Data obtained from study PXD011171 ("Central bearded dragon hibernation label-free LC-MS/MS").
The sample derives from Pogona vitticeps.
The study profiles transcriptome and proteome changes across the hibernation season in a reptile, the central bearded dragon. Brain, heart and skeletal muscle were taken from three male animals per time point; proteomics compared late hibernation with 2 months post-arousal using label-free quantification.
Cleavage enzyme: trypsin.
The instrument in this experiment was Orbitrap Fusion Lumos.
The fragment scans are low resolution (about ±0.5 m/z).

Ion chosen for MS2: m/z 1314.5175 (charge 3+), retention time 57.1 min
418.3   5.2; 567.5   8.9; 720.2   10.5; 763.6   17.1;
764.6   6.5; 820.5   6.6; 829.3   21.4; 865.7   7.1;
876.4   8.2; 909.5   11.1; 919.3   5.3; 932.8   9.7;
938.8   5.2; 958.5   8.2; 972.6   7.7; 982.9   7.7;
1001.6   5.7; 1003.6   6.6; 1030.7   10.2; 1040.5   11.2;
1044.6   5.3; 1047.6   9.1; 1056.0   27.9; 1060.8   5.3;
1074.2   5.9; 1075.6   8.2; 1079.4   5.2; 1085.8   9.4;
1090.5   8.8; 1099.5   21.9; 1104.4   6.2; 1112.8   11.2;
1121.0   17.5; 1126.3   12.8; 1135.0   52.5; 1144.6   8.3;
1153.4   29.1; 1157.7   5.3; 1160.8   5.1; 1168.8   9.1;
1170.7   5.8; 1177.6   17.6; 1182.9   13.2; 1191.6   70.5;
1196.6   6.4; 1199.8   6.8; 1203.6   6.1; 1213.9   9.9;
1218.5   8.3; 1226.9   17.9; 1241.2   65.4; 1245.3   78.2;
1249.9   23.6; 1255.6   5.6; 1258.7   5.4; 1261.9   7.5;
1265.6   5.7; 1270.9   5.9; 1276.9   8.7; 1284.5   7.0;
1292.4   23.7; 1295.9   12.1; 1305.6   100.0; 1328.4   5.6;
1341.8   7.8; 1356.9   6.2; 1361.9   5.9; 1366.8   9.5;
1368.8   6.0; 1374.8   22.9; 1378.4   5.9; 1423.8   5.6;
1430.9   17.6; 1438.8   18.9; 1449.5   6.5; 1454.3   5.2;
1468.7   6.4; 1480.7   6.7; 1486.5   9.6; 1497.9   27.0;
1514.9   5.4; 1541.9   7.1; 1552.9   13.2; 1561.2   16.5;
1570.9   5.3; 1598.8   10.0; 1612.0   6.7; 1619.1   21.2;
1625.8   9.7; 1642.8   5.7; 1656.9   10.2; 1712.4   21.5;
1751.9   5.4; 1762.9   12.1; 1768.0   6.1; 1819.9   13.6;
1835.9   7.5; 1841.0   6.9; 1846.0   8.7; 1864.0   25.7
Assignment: C(cam)TGSLWDQMDC(cam)VPSGTC(cam)AVSQDC(cam)GNDFRC(cam)EESGR, probability 90%
Theoretical neutral mass: 3940.5274 Da; Error: +0.8 ppm; Explained intensity: 22%; Bonds covered: 13 of 33; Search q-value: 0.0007; Protein: Complement component C8 alpha chain (C8A, A0A6J0TES6); Species: Pogona vitticeps
Explained peaks: {"720.2": "y6-17", "820.5": "b7", "876.4": "y7-17", "958.5": "y16^2", "1040.5": "y8", "1079.4": "b9", "1153.4": "y20^2", "1196.6": "y21^2", "1245.3": "y22^2", "1374.8": "y24^2", "1468.7": "y12-18", "1486.5": "y12", "1497.9": "y26^2", "1552.9": "y27-18^2", "1619.1": "y28^2", "1712.4": "y29^2", "1841.0": "y32^2"}